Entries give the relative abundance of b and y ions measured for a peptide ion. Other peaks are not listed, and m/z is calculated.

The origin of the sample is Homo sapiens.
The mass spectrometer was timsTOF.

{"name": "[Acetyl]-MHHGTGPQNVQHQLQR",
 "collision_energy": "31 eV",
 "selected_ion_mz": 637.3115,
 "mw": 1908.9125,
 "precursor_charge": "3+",
 "ions": [[800.4086, 100.0, "y14²⁺"], [448.1761, 98.1, "b3"], [888.3781, 80.7, "b8"], [311.1172, 76.1, "b2"], [444.6927, 71.6, "b8²⁺"], [501.7141, 67.0, "b9²⁺"], [809.4377, 67.0, "y6"], [681.3791, 60.5, "y5"], [606.2453, 48.6, "b5"], [1002.4210, 39.5, "b9"]]}

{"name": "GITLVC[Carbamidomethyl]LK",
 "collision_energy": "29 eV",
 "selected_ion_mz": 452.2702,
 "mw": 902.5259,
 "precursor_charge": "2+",
 "ions": [[733.4277, 100.0, "y6"], [272.1605, 89.2, "b3"], [260.1969, 72.1, "y2"], [519.2960, 68.5, "y4"], [632.3800, 36.0, "y5"], [420.2275, 34.2, "y3"]]}

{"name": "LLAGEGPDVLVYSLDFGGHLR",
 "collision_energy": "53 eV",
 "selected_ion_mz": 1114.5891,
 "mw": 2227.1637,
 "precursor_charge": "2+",
 "ions": [[852.4462, 100.0, "b9"], [482.2834, 85.8, "y4"], [801.4002, 83.0, "y7"], [541.2980, 70.8, "b6"], [686.3733, 68.8, "y6"], [1001.5163, 68.8, "y9"], [1164.5796, 64.2, "y10"], [484.2766, 52.8, "b5"], [539.3049, 46.2, "y5"], [1687.8802, 43.4, "y15"], [753.3777, 40.6, "b8"], [1263.6481, 34.9, "y11"], [425.2619, 32.1, "y3"], [1064.5986, 22.6, "b11"], [1376.7321, 17.0, "y12"], [1314.6940, 9.4, "b13"]]}

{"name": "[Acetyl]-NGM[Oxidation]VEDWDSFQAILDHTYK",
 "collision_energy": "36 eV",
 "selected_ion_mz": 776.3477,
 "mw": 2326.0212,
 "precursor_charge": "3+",
 "ions": [[388.7005, 100.0, "y6²⁺"], [661.8406, 87.1, "y11²⁺"], [332.1585, 86.2, "y5²⁺"], [869.9072, 78.5, "y14²⁺"], [889.4778, 67.2, "y7"], [960.5149, 54.3, "y8"], [663.3097, 50.9, "y5"], [776.3937, 46.6, "y6"], [618.3246, 39.6, "y10²⁺"], [1088.5735, 36.2, "y9"], [548.2827, 31.9, "y4"]]}

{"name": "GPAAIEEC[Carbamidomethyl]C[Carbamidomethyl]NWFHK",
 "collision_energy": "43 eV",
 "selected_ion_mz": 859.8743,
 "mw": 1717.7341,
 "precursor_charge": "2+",
 "ions": [[539.2824, 100.0, "b6"], [297.1557, 98.2, "b4"], [1309.5089, 58.8, "y9"], [1435.5769, 49.1, "b12"], [828.3557, 48.2, "b8"], [410.2398, 47.4, "b5"], [617.3195, 40.4, "y4"], [1422.5929, 40.4, "y10"], [1051.4237, 38.6, "y7"], [431.2401, 37.7, "y3"], [1180.4663, 35.1, "y8"], [1102.4292, 33.3, "b10"], [668.3250, 29.8, "b7"], [731.3624, 16.7, "y5"]]}

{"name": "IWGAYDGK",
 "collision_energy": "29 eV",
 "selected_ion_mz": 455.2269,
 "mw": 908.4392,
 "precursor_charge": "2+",
 "ions": [[610.2831, 100.0, "y6"], [357.1921, 95.7, "b3"], [319.1612, 66.7, "y3"], [796.3624, 64.1, "y7"], [553.2617, 62.4, "y5"], [482.2245, 48.7, "y4"]]}

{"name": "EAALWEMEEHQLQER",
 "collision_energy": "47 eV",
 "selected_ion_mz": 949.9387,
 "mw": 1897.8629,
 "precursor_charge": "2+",
 "ions": [[571.2875, 100.0, "b5"], [700.3301, 75.7, "b6"], [939.4643, 72.1, "y7"], [1199.5474, 64.8, "y9"], [545.3042, 60.4, "y4"], [1068.5068, 49.6, "y8"], [272.1241, 43.2, "b3"], [810.4217, 40.6, "y6"], [831.3705, 36.0, "b7"], [673.3628, 33.3, "y5"], [385.2082, 21.6, "b4"], [1328.5900, 21.6, "y10"], [432.2201, 20.7, "y3"]]}

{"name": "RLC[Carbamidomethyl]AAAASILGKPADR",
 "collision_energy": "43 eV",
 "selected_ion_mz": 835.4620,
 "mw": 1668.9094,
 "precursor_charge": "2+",
 "ions": [[643.3345, 100.0, "b6"], [501.2602, 92.2, "b4"], [1027.5717, 83.1, "b10"], [1027.5895, 81.8, "y10"], [1495.8049, 72.7, "b15"], [643.3522, 68.8, "y6"], [1098.6266, 64.9, "y11"], [458.2358, 63.6, "y4"], [1400.7314, 54.5, "y14"], [756.4363, 50.6, "y7"], [1084.5931, 48.0, "b11"], [914.4877, 26.0, "b9"]]}

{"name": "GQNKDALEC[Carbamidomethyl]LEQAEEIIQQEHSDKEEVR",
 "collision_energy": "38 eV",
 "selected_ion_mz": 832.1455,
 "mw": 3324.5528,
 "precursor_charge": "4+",
 "ions": [[693.8195, 100.0, "b12²⁺"], [934.9529, 95.9, "y15²⁺"], [971.4648, 86.9, "b17²⁺"], [999.4854, 85.3, "y8"], [727.3734, 82.8, "b7"], [1155.5641, 79.5, "y19²⁺"], [1099.0220, 78.7, "y18²⁺"], [508.7269, 76.2, "b9²⁺"], [1016.4466, 72.9, "b9"], [692.8262, 72.1, "y11²⁺"], [1034.5007, 67.2, "y17²⁺"], [749.3682, 62.3, "y12²⁺"], [970.4714, 62.3, "y16²⁺"], [1035.4940, 58.2, "b18²⁺"], [629.7902, 57.4, "b11²⁺"], [614.2892, 52.4, "b6"], [858.3807, 50.0, "b15²⁺"], [805.9103, 47.5, "y13²⁺"], [856.4159, 45.1, "b8"], [660.3675, 44.3, "y5"], [1099.5233, 36.9, "b19²⁺"], [1129.5306, 27.9, "b10"], [870.4316, 26.2, "y14²⁺"]]}